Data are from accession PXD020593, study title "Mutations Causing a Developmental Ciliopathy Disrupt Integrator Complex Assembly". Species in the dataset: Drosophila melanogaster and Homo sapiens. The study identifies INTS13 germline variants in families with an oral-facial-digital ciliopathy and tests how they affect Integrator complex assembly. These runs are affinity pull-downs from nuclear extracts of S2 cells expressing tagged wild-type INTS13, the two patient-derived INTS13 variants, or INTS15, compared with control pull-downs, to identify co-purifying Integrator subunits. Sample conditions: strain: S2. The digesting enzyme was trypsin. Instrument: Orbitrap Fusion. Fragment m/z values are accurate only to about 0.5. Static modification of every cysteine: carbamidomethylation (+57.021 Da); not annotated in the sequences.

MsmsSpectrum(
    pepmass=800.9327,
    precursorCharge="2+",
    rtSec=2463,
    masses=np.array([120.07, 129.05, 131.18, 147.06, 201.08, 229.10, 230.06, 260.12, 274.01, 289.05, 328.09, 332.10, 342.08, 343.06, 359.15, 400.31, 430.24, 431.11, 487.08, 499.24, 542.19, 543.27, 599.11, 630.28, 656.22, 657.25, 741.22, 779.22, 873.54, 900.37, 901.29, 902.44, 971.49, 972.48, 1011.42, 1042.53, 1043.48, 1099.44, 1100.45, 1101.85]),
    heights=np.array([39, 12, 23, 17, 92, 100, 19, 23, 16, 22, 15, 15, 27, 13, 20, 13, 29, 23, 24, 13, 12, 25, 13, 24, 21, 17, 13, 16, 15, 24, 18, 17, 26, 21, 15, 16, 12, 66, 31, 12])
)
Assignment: DILCGAADEILAVLK - confident, 99%
Modified residues: only the fixed ones
Elemental formula: C70H121N17O23S
Precursor error: -2.1 ppm
Share of listed intensity explained: 56%
From protein: U5 small nuclear ribonucleoprotein 200 kDa helicase (Brr2, Q9VUV9)
Residues: 130-144
Taxon: Drosophila melanogaster
Ion assignments: 147.06 y1 +K; 260.12 y2 +L; 359.15 y3 +V; 430.24 y4 +A; 543.27 y5 +L; 900.37 y8 +DEI; 971.49 y9 +A; 1042.53 y10 +A; 1099.44 y11 +G; 229.10 b2 +DI; 342.08 b3 +L; 129.05 y1-H2O; 201.08 a2; 630.28 b6 or y12(2+); 1043.48 y10 isotope; 1100.45 y11 isotope